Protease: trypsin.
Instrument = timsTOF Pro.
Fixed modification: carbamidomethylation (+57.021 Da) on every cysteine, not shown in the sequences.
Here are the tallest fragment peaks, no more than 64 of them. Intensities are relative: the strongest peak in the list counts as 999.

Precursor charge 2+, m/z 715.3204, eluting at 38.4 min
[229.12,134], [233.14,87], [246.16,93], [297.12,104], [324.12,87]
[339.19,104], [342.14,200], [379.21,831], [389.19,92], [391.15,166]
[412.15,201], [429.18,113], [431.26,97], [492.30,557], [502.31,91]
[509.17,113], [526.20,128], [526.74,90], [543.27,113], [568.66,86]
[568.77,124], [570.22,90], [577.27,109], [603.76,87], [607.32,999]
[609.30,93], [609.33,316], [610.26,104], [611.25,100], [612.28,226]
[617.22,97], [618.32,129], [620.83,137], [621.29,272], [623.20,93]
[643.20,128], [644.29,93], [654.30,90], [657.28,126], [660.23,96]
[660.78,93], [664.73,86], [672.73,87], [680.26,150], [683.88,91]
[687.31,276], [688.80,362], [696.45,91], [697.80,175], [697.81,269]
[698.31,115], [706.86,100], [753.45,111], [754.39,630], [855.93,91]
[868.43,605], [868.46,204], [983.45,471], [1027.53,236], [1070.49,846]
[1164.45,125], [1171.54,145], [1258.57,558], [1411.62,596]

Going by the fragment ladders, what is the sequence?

Converting the precursor at m/z 715.3204 (2+) to neutral mass gives 1428.626 Da.

For the y series, read from the C-terminus and start from water plus a proton (19.018):
y? 379.21: +360.19 = an unread stretch
y? 492.30: +113.09 = L/I
y? 607.32: +115.02 = D
y? 754.39: +147.07 = F
y? 868.43: +114.04 = N
y? 983.45: +115.02 = D
y? 1070.49: +87.04 = S
y? 1171.54: +101.05 = T
y? 1258.57: +87.03 = S
Last y ion to MH+: 171.06 = a gap consistent with G + N

Combined: <gap 171.06>STSDNFDL<gap 360.19>. These steps give only the mass of each gap. Each L may be isoleucine.

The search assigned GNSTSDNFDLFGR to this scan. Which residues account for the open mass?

171.06: GN, 171.064 by calculation
360.19: FGR, 360.191 by calculation
Its calculated mass is 1428.627 Da, and the precursor gives 1428.626.

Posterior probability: 99%
Explained peaks: b4-H2O (342.14); y3 (379.21); b5-H2O (429.18); y4 (492.30); y9-H2O(2+) (526.74); y10-H2O(2+) (577.27); y5 (607.32); y6 (754.39); y7 (868.43); y8 (983.45); y9 (1070.49); y10 (1171.54); y11 (1258.57)